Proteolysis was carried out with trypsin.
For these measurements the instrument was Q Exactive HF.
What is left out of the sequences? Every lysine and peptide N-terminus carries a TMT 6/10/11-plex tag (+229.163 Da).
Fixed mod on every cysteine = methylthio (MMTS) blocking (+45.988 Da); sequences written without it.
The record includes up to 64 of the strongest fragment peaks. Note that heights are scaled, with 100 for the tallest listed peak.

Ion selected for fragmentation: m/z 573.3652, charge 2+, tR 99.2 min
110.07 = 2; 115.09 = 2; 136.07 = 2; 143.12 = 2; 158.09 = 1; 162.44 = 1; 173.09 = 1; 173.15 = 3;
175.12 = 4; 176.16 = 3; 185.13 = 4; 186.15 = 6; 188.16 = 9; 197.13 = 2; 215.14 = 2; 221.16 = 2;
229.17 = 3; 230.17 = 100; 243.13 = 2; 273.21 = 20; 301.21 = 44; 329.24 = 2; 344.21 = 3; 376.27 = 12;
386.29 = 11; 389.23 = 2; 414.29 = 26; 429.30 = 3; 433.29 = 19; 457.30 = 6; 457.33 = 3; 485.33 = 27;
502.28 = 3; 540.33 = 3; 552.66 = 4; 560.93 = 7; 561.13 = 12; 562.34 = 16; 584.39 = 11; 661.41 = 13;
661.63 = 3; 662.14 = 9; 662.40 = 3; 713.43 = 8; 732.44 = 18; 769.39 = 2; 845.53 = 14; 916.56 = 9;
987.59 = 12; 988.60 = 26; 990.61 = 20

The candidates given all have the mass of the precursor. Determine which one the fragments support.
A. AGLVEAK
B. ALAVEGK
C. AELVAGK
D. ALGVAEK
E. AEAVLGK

B, which is ALAVEGK.

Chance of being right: 0.99
Peak identities: int LA = 185.13, tag ion = 230.17, a1 = 273.21, b1 = 301.21, y1 = 376.27, a2 = 386.29, b2 = 414.29, y2 = 433.29, a3 = 457.33, b3 = 485.33, y3 = 562.34, b4 = 584.39, y4 = 661.41, b5 = 713.43, y5 = 732.44, y6 = 845.53